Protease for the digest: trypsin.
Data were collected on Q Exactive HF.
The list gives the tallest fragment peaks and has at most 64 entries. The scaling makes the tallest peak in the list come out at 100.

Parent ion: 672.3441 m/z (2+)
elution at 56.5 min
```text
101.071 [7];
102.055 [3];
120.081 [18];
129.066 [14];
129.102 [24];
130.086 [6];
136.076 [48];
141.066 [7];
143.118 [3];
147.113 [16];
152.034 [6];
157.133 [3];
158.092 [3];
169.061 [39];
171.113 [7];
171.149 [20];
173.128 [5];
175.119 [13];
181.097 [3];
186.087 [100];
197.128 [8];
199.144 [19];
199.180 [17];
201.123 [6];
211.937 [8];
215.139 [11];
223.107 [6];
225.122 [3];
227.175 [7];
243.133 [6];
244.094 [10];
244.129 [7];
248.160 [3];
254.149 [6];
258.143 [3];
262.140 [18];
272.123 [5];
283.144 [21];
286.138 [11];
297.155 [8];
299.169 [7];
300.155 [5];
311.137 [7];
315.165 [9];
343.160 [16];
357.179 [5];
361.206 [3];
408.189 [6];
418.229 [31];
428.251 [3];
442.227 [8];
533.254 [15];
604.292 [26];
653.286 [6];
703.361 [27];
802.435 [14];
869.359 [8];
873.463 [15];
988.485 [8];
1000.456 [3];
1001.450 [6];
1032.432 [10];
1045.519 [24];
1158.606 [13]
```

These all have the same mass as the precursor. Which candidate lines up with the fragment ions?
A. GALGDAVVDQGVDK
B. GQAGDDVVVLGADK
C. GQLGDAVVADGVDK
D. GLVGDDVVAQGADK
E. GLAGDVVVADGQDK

C
The b and y ion matches total 7 for A, 4 for B, 14 for C, 4 for D and 5 for E.

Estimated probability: 0.99
Peaks accounted for:
mz,ion
101.071,immonium Q
129.102,y1-H2O
130.086,y1-NH3
143.118,int(LG-CO)
147.113,y1
158.092,a2
169.061,b2-NH3
171.113,int(LG)
171.149,int(VV-CO)
186.087,b2
199.144,int(VV)
244.094,int(GDA)
244.129,y2-H2O
262.140,y2
272.123,int(DGV)
286.138,int(LGD)
299.169,b3
343.160,int(GDAV)
357.179,int(LGDA)
361.206,y3
418.229,y4
533.254,y5
604.292,y6
703.361,y7
802.435,y8
873.463,y9
988.485,y10
1045.519,y11
1158.606,y12